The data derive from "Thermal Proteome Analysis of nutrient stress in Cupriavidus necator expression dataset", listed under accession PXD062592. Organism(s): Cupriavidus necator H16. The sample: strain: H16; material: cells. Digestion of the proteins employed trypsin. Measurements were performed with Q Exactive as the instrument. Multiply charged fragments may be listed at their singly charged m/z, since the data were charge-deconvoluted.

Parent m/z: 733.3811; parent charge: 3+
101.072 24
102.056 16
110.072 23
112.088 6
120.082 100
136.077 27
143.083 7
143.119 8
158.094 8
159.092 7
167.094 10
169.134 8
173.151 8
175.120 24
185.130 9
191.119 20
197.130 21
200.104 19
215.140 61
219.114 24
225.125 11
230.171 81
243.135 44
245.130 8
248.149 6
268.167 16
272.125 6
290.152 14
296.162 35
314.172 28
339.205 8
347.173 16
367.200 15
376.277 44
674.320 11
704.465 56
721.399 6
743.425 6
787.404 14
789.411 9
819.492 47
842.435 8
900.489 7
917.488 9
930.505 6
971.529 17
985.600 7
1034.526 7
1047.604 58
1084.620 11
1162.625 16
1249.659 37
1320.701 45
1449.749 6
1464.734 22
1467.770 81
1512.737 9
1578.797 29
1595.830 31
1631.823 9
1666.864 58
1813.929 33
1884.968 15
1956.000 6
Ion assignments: 376.28 [y1 +K[TMT6plex]], 704.47 [y4 +ATR], 819.49 [y5 +D], 1047.60 [y7 +LD], 1162.63 [y8 +D], 1249.66 [y9 +S], 1320.70 [y10 +A], 1467.77 [y11 +F], 1595.83 [y12 +Q], 1666.86 [y13 +A], 1813.93 [y14 +F], 1884.97 [y15 +A], 1956.00 [y16 +A], 243.14 [b2 +EL], 314.17 [b3 +A], 917.49 [y6-NH3], 1449.75 [y11-H2O], 1578.80 [y12-NH3], 789.41 [y12-H2O++], 225.13 [b2-H2O], 296.16 [b3-H2O], 367.20 [b4-H2O], 102.06 [a1], 215.14 [a2], 143.08 [internal AA], 185.13 [internal LA], 191.12 [internal AF-CO], 200.10 [internal AQ], 219.11 [internal AF], 290.15 [internal AAF], 347.17 [internal FAQ], 101.07 [immonium Q], 112.09 [immonium R-NH3], 120.08 [immonium F], 230.17 [intact tag]
Sequence: ELAAFAQFASDLDDATRK[TMT6plex]
Estimated probability: 0.99
Also possible: none
PTMs: a TMT 6/10/11-plex tag on K18; Chemical formula: C94[13C]4H153N24[15N]O32; Monoisotopic mass: 2197.1218 Da; Bonds covered: 13 of 17; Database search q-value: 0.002; Protein match: ATP synthase subunit alpha (atpA, Q0K5M5); Location: 402-419; Species: Cupriavidus necator